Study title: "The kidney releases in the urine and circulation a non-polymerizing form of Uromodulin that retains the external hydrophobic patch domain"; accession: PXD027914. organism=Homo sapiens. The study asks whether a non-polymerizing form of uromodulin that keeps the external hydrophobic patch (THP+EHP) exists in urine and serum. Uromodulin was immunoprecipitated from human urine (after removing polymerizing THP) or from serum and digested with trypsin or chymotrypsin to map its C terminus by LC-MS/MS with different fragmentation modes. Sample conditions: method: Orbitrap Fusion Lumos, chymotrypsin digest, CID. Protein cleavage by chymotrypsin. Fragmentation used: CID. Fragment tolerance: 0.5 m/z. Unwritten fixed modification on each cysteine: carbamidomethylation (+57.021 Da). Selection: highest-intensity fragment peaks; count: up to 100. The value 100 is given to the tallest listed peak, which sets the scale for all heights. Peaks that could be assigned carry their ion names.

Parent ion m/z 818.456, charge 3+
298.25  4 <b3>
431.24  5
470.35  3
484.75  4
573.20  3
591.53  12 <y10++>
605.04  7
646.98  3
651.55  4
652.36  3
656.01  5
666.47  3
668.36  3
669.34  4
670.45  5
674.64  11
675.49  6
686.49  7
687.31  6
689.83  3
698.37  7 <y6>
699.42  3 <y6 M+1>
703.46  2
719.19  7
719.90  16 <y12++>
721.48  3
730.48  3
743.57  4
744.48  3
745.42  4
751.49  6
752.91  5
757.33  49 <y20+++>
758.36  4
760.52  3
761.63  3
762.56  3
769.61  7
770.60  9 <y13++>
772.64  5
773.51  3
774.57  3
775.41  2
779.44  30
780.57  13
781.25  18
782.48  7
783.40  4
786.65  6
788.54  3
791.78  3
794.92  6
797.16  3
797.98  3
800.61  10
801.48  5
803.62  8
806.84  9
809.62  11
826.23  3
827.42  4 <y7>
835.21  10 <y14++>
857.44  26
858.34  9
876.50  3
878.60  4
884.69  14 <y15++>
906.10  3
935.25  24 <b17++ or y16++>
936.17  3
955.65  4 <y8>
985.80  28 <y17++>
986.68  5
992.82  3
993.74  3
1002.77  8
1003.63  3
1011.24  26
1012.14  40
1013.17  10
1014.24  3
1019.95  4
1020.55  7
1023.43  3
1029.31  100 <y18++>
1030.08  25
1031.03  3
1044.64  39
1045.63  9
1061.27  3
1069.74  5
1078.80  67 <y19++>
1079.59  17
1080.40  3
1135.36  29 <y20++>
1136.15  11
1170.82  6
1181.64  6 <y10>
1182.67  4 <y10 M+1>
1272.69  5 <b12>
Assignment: IAIVSTTVETKEPEKEIRPALE
Assignment confidence: 99%
Elemental formula: C108H185N27O37; Monoisotopic mass: 2452.3425 Da; Share of listed intensity explained: 41%; Cleavages seen: 12 of 21; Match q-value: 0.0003; Source protein: Rab GDP dissociation inhibitor beta (GDI2, P50395); Species: Homo sapiens; Neutral mass: 2452.346 Da; Peptide ends: one end was not made by the enzyme; Order not fixed by the main ion series: I1-A2, K11-E12, P13-E14, I17-E22